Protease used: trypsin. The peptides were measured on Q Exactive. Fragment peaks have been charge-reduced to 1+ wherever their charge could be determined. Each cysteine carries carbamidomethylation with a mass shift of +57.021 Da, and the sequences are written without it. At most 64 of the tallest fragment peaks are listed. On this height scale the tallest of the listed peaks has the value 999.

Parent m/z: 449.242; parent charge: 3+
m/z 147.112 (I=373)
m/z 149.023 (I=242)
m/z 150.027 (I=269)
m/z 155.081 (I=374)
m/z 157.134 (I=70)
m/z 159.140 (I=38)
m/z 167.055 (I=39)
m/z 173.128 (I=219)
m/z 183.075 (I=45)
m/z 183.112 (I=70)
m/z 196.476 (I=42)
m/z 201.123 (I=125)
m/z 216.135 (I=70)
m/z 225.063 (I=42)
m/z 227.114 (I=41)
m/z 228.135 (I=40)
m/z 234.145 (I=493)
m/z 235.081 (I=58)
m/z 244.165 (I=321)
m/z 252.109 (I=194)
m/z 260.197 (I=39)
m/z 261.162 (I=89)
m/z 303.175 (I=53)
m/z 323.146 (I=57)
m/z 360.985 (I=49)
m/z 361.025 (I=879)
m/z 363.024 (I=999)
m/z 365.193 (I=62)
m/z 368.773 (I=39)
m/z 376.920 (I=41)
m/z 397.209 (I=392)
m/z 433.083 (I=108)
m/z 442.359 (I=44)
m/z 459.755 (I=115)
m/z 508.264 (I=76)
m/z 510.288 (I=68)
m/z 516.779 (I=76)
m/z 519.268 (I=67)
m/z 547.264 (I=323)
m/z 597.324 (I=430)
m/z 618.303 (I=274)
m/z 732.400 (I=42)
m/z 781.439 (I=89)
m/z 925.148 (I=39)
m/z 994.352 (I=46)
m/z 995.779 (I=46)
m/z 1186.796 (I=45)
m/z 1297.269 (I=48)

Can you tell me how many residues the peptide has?
12 amino acid residues.

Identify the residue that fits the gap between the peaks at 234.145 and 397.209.
Peak-to-peak difference 163.064; matches tyrosine (Y), residue mass 163.063.

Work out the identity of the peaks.
147.112: y1, 234.145: y2, 397.209: y3, 510.288: y4, 597.324: y5, 781.439: y7, 459.755: y8++, 516.779: y9++, 216.135: y2-H2O, 508.264: y9-NH3++, 183.075: b2-H2O, 547.264: b5-H2O, 618.303: b6-H2O, 323.146: int. NHA, 365.193: int. LNH

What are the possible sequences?
EALNHAISLYSK
Confidence: 99%

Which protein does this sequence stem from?
Malonyl-CoA decarboxylase, mitochondrial (mlcd-1, Q20048), residues 68 to 79.